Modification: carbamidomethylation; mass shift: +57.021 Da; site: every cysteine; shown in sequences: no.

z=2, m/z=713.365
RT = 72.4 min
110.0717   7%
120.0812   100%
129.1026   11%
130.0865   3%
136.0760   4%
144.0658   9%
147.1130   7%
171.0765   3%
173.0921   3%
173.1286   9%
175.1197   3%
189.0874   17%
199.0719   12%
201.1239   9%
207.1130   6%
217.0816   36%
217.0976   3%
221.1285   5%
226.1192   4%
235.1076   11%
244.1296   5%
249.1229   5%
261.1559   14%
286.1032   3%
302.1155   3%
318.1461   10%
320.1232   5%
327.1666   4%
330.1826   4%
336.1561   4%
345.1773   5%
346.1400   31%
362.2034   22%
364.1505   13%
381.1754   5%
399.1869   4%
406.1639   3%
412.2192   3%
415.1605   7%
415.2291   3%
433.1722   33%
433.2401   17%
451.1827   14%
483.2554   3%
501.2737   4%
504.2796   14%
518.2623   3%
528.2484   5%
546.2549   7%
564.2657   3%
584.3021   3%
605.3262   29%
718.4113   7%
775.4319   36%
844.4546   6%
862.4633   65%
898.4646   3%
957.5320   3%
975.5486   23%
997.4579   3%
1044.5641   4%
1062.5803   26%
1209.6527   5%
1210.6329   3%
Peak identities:
* 120.0812 = F immonium
* 129.1026 = y1-H2O
* 130.0865 = y1-NH3
* 147.1130 = y1
* 173.0921 = int. TA
* 173.1286 = int. SL-CO
* 189.0874 = a2
* 199.0719 = b2-H2O
* 201.1239 = int. SL
* 207.1130 = int. FS-CO
* 217.0816 = b2
* 217.0976 = int. FS-H2O
* 221.1285 = int. TF-CO
* 235.1076 = int. FS
* 244.1296 = y2-NH3
* 249.1229 = int. TF
* 261.1559 = y2
* 336.1561 = a3
* 345.1773 = y3-NH3
* 346.1400 = b3-H2O
* 362.2034 = y3
* 364.1505 = b3
* 415.2291 = y4-H2O
* 433.1722 = b4-H2O
* 433.2401 = y4
* 451.1827 = b4
* 504.2796 = y5
* 546.2549 = b5-H2O
* 564.2657 = b5
* 605.3262 = y6
* 718.4113 = y7
* 775.4319 = y8
* 844.4546 = y9-H2O
* 862.4633 = y9
* 957.5320 = y10-H2O
* 975.5486 = y10
* 1044.5641 = y11-H2O
* 1062.5803 = y11
* 1209.6527 = y12
Top candidate: DTFSLSGITAATNK, probability 0.99
Modified residues: none | Molecular formula: C61H100N16O23 | Backbone bonds with an ion: 12 of 13 | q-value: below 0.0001 | Protein match: Invasion associated locus B family protein (Pden_2504, A1B4Z7) | Organism: Paracoccus denitrificans | Neutral mass: 1424.715 Da | Order not shown by the fragments: D1-T2

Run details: organism=Paracoccus denitrificans PD1222. Experimental condition: strain: PD1222; material: cells; time: mid-exponential phase; extract: SDS lysate, tryptic peptides (SP3). The digestion used trypsin. The mass spectrometer was Q Exactive.